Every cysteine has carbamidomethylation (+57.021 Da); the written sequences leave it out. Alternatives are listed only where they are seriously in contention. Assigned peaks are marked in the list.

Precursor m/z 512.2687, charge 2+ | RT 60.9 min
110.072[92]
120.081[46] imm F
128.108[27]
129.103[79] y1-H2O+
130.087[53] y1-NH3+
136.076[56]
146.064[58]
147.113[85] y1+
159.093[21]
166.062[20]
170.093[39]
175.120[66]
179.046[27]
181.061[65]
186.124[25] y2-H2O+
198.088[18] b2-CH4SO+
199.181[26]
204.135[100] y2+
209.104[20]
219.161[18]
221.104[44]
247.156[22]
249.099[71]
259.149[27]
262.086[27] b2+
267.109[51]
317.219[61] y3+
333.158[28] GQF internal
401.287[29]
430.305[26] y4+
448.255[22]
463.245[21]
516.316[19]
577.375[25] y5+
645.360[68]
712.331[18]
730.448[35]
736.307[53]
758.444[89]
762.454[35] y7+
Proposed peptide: NM[Oxidation]GQFLLGK
Probability: 0.99
Molecular formula: C45H74N12O13S
Theoretical neutral mass: 1022.5219 Da
Share of listed intensity explained: 35%
Bond coverage: 6 of 8

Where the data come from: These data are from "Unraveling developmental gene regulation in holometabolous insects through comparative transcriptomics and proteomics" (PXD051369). The analysed material came from Bombyx mori. Sample conditions: material: whole animal; time: pupa, day 3 post-pupation; stage: pupa. Digest: trypsin. Fragmentation: HCD; instrument: Orbitrap Exploris 480.